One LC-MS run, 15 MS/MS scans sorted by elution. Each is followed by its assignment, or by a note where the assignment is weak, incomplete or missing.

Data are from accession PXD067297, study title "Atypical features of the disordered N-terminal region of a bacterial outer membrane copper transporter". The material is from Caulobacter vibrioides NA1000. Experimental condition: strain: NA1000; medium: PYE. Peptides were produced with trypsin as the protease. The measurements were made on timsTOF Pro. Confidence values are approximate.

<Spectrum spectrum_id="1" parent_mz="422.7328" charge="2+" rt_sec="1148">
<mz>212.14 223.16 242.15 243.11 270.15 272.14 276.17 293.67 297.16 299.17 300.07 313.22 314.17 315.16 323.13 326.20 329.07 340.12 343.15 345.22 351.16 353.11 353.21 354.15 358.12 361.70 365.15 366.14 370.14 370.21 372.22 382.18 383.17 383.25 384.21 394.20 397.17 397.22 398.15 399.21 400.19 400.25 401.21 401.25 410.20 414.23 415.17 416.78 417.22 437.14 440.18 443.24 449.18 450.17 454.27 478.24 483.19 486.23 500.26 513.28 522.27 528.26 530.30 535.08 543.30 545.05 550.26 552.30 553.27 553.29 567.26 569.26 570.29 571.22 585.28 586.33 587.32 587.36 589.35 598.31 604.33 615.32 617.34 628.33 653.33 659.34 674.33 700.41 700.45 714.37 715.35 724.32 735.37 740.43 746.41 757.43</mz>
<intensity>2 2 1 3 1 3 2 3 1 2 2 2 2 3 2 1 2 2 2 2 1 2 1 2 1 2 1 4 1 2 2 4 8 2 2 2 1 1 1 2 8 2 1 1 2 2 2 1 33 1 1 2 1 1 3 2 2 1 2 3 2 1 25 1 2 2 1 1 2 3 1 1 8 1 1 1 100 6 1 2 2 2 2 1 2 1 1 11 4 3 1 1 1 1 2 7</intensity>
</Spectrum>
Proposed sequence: SGLGIQNR
Assignment confidence: 0.99
Marked peaks:
mz,ion
417.22,y3
530.30,y4
587.32,y5
700.41,y6
757.43,y7
315.16,b4
272.14,y2-NH3
399.21,y3-H2O
400.19,y3-NH3
513.28,y4-NH3
570.29,y5-NH3
297.16,b4-H2O
653.33,b7-NH3
243.11,internal-QN

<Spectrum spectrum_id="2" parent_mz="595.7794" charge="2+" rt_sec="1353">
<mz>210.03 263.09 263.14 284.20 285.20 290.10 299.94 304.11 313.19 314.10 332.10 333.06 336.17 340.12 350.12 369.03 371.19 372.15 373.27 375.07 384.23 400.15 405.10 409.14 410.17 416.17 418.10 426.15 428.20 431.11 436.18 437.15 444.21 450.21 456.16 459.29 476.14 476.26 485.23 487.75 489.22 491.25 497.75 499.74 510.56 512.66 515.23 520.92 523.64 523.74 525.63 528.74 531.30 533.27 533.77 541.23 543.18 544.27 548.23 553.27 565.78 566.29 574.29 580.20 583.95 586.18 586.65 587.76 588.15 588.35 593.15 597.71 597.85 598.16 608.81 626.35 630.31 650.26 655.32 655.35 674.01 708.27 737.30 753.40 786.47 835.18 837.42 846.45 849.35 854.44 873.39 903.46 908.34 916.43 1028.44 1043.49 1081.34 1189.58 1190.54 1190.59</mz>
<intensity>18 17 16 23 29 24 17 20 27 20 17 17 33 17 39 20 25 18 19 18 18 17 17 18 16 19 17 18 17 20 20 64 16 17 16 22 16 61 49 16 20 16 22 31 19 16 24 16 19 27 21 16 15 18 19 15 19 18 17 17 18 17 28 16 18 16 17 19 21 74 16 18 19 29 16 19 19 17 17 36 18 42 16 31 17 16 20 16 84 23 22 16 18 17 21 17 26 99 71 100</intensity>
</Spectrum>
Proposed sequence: AVLAQGDVSSDE
Assignment confidence: 0.85
Marked peaks:
mz,ion
263.09,y2
350.12,y3
437.15,y4
708.27,y7
284.20,b3
655.35,b7
1043.49,b11
332.10,y3-H2O

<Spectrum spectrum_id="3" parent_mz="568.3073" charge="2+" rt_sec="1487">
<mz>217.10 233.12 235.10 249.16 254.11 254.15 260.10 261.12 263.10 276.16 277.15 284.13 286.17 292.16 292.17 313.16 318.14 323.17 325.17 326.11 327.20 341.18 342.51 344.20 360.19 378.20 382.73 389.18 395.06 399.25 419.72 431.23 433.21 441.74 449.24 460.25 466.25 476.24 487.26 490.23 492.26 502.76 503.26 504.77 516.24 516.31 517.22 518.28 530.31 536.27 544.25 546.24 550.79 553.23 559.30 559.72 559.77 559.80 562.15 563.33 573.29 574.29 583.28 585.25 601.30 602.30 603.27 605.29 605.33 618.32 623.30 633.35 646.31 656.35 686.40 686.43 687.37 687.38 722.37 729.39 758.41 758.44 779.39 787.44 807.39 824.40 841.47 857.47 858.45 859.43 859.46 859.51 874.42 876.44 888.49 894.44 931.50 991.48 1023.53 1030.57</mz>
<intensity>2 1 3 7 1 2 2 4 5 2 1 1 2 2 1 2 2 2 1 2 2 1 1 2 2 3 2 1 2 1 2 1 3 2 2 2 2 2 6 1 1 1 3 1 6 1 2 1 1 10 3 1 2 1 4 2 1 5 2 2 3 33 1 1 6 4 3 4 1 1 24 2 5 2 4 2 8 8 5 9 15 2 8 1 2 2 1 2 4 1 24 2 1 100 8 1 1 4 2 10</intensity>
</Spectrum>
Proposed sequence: LYTALSSGRPA
Assignment confidence: 0.99
Marked peaks:
mz,ion
487.26,y5
574.29,y6
687.38,y7
344.20,y7²⁺
758.41,y8
859.46,y9
277.15,b2
378.20,b3
449.24,b4
502.76,y10-H2O²⁺
360.19,b3-H2O
431.23,b4-H2O
931.50,b9-H2O
466.25,b9-H2O²⁺
249.16,a2
559.30,precursor-H2O²⁺
559.80,precursor-NH3²⁺

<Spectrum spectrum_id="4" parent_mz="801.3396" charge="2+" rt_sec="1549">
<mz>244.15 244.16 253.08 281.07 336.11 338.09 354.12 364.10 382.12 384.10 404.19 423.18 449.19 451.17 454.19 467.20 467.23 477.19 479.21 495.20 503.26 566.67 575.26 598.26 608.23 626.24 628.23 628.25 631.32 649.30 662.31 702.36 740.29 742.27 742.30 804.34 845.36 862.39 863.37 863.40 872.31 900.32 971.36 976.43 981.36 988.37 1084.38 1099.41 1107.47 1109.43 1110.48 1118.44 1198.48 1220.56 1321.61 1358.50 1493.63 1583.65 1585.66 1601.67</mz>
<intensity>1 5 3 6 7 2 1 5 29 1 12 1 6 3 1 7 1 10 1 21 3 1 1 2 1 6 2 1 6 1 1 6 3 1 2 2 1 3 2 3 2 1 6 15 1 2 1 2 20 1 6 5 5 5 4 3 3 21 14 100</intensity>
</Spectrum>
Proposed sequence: C(+39.99)HTIMNC(+57.02)AQVC(+57.02)PK
Assignment confidence: 0.75
Marked peaks:
mz,ion
244.16,y2
404.19,y3
503.26,y4
631.32,y5
702.36,y6
862.39,y7
976.43,y8
1107.47,y9
1220.56,y10
1321.61,y11
281.07,b2
382.12,b3
495.20,b4
626.24,b5
740.29,b6
900.32,b7
971.36,b8
1099.41,b9
1198.48,b10
1358.50,b11
845.36,y7-NH3
423.18,y7-NH3²⁺
364.10,b3-H2O
477.19,b4-H2O
608.23,b5-H2O
253.08,a2
354.12,a3
467.20,a4
1601.67,precursor
863.40,y7 isotope

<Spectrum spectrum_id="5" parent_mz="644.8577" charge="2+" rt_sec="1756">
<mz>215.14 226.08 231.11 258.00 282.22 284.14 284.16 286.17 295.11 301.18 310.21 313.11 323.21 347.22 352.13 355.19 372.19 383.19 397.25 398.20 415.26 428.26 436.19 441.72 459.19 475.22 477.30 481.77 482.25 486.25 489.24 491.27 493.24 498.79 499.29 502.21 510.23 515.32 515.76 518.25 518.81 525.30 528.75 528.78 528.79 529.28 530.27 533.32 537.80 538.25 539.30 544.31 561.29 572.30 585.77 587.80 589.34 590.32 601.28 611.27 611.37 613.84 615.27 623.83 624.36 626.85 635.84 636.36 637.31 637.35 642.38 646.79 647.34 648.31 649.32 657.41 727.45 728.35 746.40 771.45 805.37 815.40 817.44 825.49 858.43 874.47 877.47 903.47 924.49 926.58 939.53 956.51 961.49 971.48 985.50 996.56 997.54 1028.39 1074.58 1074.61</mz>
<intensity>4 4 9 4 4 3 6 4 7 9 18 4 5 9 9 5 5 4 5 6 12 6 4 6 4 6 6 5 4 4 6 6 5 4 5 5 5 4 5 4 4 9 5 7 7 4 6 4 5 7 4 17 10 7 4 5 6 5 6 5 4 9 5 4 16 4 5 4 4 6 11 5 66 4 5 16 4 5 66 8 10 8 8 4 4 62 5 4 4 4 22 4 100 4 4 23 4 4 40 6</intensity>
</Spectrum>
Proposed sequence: LTLSGAVGNQ(+0.98)SIK
Assignment confidence: 0.55
Lower-ranked matches: LTLSGAVGN(+0.98)QSIK [0.40]
The site of the modification is ambiguous.
Marked peaks, assuming the first:
mz,ion
347.22,y3
590.32,y5
647.34,y6
746.40,y7
817.44,y8
874.47,y9
961.49,y10
1074.58,y11
537.80,y11²⁺
215.14,b2
415.26,b4
642.38,b7
572.30,y5-H2O
528.79,y11-H2O²⁺
529.28,y11-NH3²⁺
310.21,b3-H2O
525.30,b6-H2O
624.36,b7-H2O
924.49,b10-H2O
635.84,precursor-H2O²⁺

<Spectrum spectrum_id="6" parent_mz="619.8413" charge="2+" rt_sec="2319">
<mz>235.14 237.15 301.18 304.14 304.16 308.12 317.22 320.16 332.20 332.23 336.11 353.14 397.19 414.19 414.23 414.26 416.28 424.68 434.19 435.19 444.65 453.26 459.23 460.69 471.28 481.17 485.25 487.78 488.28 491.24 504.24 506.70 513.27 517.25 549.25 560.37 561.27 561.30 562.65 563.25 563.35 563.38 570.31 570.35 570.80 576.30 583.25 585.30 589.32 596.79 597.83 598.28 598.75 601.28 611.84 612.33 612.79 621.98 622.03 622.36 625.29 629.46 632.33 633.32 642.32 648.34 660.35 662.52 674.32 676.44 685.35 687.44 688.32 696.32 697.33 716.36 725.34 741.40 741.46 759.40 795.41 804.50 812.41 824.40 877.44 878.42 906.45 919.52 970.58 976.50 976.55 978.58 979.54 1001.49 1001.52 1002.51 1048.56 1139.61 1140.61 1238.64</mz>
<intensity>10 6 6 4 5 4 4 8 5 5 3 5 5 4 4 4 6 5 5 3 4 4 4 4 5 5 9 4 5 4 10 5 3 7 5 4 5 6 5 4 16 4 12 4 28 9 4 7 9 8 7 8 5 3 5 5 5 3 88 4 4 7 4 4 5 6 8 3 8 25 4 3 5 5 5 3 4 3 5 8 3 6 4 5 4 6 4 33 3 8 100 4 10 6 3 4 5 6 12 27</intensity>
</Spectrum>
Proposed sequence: VYGDQLFVVAK
Assignment confidence: 0.99
Marked peaks:
mz,ion
317.22,y3
416.28,y4
563.35,y5
676.44,y6
804.50,y7
919.52,y8
976.55,y9
1139.61,y10
570.31,y10²⁺
320.16,b3
435.19,b4
563.25,b5
561.30,y10-H2O²⁺
235.14,a2
504.24,internal-DQLF

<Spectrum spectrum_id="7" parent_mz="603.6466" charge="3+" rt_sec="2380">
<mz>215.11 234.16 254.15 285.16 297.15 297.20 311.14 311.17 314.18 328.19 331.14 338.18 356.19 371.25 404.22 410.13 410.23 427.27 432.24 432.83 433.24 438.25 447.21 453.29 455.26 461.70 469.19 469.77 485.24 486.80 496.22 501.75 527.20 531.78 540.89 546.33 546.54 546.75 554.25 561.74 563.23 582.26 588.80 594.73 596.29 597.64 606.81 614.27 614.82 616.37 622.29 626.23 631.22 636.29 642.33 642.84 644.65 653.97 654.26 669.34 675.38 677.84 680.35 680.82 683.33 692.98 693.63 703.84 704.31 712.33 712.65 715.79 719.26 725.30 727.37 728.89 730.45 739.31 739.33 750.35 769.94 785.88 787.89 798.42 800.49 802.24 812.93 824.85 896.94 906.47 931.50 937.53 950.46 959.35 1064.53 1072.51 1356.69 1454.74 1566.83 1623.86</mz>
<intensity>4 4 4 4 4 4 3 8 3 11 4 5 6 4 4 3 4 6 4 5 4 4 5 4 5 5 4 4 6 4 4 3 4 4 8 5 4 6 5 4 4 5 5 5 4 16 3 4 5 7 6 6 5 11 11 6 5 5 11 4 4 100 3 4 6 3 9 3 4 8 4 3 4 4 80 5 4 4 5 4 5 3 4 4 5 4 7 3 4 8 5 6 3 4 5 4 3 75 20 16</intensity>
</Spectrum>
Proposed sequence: GGAGLVAAC(+57.02)DHALALVDAK
Assignment confidence: 0.99
Marked peaks:
mz,ion
432.24,y4
616.37,y6
800.49,y8
606.81,y11²⁺
642.33,y12²⁺
677.84,y13²⁺
727.37,y14²⁺
1566.83,y15
1623.86,y16
356.19,b5
455.26,b6
669.34,y13-NH3²⁺
338.18,b5-H2O
496.22,b11-H2O²⁺
680.35,b15-H2O²⁺
427.27,a6
597.64,precursor-H2O³⁺

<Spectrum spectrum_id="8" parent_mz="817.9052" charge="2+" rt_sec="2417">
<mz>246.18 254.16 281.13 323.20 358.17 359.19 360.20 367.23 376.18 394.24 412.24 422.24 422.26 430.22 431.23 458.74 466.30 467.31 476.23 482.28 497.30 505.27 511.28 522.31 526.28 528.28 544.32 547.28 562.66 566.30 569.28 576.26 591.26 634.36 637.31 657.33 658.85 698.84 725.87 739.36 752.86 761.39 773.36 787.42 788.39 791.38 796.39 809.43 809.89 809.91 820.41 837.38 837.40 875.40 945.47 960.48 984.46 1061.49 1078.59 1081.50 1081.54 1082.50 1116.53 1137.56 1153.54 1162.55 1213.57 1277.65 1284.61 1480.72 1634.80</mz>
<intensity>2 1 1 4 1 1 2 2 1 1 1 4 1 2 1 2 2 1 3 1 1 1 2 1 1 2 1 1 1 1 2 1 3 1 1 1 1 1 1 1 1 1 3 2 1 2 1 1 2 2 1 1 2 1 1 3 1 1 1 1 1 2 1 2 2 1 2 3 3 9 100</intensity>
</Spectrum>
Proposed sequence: PGPVAQTFFVDDDVK
Assignment confidence: 0.90
Marked peaks:
mz,ion
246.18,y2
476.23,y4
591.26,y5
837.40,y7
984.46,y8
1213.57,y10
1284.61,y11
1480.72,y13
422.24,b5
945.47,b9
394.24,a5
1634.80,precursor

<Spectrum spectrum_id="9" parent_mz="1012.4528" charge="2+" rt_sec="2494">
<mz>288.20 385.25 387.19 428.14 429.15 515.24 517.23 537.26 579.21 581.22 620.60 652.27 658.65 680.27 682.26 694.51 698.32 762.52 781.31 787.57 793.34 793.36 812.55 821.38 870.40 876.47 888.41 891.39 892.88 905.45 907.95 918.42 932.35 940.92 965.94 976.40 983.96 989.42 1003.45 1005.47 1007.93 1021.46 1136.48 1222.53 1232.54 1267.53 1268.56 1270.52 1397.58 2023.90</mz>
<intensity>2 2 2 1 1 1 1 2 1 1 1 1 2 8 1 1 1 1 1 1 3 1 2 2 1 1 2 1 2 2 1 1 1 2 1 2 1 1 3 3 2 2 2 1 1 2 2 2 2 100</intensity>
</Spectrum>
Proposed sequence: LEGDTLQMDDLITDC(+57.02)RE
Assignment confidence: 0.90
Marked peaks:
mz,ion
579.21,y4
680.27,y5
793.36,y6
1021.46,y8
1136.48,y9
1267.53,y10
891.39,y15²⁺
888.41,b8
1003.45,b9
870.40,b8-H2O
2023.90,precursor

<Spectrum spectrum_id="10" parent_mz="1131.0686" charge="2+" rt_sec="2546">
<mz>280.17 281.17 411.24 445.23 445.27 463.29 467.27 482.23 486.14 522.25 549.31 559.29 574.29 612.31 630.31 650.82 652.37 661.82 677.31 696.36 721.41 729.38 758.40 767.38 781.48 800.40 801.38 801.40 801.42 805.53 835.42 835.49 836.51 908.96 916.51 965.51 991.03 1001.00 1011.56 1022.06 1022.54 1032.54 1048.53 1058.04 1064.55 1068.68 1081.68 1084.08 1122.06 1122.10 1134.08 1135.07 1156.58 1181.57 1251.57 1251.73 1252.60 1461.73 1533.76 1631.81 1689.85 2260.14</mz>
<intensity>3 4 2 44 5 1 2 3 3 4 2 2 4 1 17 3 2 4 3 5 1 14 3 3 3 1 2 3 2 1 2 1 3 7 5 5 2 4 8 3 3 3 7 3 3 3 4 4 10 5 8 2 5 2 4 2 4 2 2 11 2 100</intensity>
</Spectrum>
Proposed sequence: LHLVADADTDEAPIAVGQPSLE
Assignment confidence: 0.90
Marked peaks:
mz,ion
445.23,y4
630.31,y6
729.38,y7
800.40,y8
835.42,b8
1251.57,b12
1461.73,b14
1631.81,b16
908.96,b18²⁺
1001.00,b20²⁺
612.31,y6-H2O
1064.55,y11-NH3
1048.53,b21-H2O²⁺
1122.06,precursor-H2O²⁺

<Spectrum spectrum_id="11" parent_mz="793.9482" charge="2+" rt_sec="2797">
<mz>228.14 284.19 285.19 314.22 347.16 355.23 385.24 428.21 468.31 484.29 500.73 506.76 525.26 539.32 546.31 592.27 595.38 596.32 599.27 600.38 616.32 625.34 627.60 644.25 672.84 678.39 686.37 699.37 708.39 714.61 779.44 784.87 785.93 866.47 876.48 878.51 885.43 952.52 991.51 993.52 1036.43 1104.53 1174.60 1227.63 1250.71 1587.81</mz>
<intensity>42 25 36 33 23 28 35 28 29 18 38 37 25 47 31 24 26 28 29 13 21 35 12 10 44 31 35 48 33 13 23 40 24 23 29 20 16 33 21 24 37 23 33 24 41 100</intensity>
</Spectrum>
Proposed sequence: AVLALQDPTFVASVR
Assignment confidence: 0.90
Marked peaks:
mz,ion
678.39,y6
779.44,y7
876.48,y8
991.51,y9
284.19,b3
355.23,b4
468.31,b5

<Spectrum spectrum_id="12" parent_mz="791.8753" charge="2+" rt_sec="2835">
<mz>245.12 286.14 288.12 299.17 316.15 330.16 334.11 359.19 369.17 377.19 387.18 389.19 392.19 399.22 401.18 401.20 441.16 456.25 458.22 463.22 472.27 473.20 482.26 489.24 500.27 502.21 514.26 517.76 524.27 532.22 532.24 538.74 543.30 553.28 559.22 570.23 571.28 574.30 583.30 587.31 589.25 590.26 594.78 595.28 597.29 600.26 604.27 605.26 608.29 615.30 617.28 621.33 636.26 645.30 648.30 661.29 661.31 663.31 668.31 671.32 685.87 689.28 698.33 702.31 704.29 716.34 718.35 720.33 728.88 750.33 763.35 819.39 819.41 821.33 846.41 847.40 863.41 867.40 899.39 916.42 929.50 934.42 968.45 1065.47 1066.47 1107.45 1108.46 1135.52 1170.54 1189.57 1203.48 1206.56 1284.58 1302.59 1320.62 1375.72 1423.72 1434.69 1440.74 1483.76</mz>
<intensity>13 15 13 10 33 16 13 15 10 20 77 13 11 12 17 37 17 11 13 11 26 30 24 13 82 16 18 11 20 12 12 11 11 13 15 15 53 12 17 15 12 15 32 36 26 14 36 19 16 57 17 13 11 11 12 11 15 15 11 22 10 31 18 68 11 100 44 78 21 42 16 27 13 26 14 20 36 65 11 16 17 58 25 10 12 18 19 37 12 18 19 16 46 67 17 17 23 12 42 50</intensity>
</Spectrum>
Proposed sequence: VTDAIDTFGGGTANLM
Assignment confidence: 0.99
Marked peaks:
mz,ion
377.19,y3
663.31,y7
720.33,y8
867.40,y9
968.45,y10
316.15,b3
387.18,b4
500.27,b5
615.30,b6
716.34,b7
863.41,b8
1135.52,b12
1206.56,b13
1320.62,b14
532.24,y5-NH3
645.30,y7-H2O
1065.47,y11-H2O
369.17,b4-H2O
482.26,b5-H2O
597.29,b6-H2O
698.33,b7-H2O
1302.59,b14-H2O
472.27,a5
288.12,internal-TDA
330.16,internal-IDT
401.20,internal-TDAI
1066.47,y11-H2O isotope

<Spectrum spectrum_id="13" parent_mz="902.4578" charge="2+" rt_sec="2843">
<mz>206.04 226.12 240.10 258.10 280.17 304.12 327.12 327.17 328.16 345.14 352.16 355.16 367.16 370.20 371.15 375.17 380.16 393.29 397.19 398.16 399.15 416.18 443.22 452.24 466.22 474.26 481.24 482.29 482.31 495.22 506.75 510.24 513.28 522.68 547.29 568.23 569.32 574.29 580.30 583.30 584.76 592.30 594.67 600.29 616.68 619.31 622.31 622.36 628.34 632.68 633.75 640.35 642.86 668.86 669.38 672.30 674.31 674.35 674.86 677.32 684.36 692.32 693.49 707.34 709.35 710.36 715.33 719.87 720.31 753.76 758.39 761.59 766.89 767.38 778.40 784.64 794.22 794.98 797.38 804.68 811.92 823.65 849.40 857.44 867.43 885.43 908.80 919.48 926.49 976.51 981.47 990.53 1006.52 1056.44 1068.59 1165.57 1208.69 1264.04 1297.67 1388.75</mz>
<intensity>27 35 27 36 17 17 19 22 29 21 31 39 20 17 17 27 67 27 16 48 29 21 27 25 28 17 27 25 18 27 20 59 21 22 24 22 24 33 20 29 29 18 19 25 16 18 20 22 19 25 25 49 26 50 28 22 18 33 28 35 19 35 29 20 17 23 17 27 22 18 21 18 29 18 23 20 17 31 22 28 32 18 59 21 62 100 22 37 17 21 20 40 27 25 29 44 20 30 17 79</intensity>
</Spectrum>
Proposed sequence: EQSAPLSTAPISIAANAY
Assignment confidence: 0.90
Marked peaks:
mz,ion
367.16,y3
622.31,y6
709.35,y7
919.48,y9
990.53,y10
1388.75,y14
258.10,b2
345.14,b3
416.18,b4
885.43,b9
692.32,y7-NH3
240.10,b2-H2O
327.12,b3-H2O
398.16,b4-H2O
399.15,b4-NH3
495.22,b5-H2O
797.38,b8-NH3
867.43,b9-H2O
1165.57,b12-NH3
857.44,a9
328.16,internal-AANA
482.29,internal-PISIA

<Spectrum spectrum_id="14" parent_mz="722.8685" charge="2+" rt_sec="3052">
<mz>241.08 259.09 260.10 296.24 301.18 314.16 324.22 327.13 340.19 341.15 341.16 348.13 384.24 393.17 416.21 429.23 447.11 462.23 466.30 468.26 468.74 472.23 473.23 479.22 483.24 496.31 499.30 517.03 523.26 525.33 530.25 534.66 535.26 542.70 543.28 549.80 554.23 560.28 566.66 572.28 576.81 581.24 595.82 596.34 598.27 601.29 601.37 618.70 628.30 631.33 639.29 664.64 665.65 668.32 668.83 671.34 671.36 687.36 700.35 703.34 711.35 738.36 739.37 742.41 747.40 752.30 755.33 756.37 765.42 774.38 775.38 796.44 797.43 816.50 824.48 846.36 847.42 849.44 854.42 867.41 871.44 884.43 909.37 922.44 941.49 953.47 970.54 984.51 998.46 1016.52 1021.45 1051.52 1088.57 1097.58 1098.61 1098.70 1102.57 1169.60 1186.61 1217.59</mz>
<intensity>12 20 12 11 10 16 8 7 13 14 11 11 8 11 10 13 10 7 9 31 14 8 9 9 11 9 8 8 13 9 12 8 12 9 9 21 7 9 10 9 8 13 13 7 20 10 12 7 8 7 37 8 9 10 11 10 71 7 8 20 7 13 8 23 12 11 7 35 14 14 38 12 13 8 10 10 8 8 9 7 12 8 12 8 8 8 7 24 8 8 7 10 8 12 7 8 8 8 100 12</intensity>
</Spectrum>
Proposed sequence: TTVSGAWAPLIAEE
Assignment confidence: 0.70
Marked peaks:
mz,ion
348.13,y3
671.36,y6
742.41,y7
703.34,b7
774.38,b8
871.44,b9
984.51,b10
1097.58,b11
756.37,b8-H2O

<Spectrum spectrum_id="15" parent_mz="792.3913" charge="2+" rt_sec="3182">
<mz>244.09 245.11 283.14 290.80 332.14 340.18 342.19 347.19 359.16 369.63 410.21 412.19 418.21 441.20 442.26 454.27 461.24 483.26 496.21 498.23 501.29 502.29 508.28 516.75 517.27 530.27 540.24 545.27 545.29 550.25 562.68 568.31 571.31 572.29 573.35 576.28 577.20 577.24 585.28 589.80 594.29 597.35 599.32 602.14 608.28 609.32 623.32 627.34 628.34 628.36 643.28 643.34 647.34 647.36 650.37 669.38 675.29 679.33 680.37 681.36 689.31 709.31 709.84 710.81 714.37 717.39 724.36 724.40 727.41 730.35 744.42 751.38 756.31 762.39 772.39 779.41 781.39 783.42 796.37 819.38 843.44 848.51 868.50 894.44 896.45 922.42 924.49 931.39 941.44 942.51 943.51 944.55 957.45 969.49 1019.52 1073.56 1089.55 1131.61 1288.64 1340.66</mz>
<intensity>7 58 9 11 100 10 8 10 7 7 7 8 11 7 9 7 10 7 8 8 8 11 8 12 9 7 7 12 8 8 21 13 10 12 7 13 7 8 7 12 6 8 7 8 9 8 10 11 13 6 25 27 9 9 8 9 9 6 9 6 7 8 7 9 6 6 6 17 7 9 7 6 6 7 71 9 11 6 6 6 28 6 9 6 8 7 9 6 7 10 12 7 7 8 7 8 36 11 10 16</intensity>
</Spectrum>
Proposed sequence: AFGPATVGAAVFYSPE
Assignment confidence: 0.90
Marked peaks:
mz,ion
245.11,y2
332.14,y3
545.27,b6
772.39,b9
843.44,b10
942.51,b11
1089.55,b12
922.42,y9-H2O
924.49,b11-H2O
517.27,a6
410.21,internal-VFY